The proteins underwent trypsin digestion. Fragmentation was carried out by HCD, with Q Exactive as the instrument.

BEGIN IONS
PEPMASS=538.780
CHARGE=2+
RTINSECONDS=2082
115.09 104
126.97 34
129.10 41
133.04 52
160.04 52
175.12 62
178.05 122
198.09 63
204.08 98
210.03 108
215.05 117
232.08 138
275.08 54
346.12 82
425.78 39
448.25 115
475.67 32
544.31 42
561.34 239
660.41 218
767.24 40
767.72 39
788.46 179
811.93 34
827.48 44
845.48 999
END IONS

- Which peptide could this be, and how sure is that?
  AC[Carbamidomethyl]GGAVLSSVR (prob. 99%)

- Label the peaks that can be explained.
  175.12: y1+ | 448.25: y4+ | 561.34: y5+ | 660.41: y6+ | 788.46: y8+ | 845.48: y9+ | 232.08: b2+ | 346.12: b4+ | 544.31: y5-NH3+ | 827.48: y9-H2O+ | 204.08: a2+ | 275.08: internal-C[Carbamidomethyl]GG | 133.04: imm C(cam)

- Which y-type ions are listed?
  y1, y4, y5, y6, y8 and y9.

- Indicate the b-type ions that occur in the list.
  b2 and b4.

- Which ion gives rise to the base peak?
  m/z 845.48: y9+, the last 9 residues (GGAVLSSVR), charge 1+.

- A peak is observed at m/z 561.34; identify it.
  The ion at m/z 561.34 is y5+, corresponding to the last 5 residues (LSSVR), charge 1+.